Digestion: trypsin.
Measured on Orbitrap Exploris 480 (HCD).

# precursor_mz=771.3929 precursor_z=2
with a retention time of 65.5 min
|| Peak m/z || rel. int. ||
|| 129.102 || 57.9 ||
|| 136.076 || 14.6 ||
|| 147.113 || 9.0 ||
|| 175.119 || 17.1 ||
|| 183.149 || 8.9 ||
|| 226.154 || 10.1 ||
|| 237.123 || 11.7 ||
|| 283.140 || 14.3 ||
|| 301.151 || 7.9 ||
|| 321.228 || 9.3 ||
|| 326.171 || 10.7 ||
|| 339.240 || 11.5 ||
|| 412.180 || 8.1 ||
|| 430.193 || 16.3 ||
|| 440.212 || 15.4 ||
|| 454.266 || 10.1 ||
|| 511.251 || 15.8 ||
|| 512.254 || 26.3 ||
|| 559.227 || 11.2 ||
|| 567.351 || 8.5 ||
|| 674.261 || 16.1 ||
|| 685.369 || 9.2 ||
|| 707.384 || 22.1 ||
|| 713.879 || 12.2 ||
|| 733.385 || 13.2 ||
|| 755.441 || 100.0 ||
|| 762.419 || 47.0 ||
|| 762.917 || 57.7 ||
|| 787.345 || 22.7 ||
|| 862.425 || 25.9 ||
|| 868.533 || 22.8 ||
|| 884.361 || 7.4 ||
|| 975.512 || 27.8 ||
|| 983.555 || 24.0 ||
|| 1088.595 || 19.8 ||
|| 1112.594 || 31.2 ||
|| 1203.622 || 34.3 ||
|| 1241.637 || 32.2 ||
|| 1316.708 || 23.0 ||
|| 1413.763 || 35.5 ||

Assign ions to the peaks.
175.119,y1
283.140,b3-H2O
301.151,b3
326.171,int DIP
412.180,b4-H2O
430.193,b4
674.261,b6
685.369,y11(2+)
713.879,y12(2+)
755.441,y6
787.345,b7
868.533,y7
983.555,y8
1112.594,y9
1241.637,y10

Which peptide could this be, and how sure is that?
N(deam)GKEEDIPLEQLR (0.99)

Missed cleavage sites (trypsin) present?
1 altogether: after K3.

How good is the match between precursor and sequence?
Calculated m/z: 771.3939; error: -1.3 ppm.

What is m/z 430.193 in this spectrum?
You are looking at b4 at m/z 430.193, which corresponds to the first 4 residues (NGKE), charge 1+.

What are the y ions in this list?
y1, y6, y7, y8, y9, y10, y11 and y12.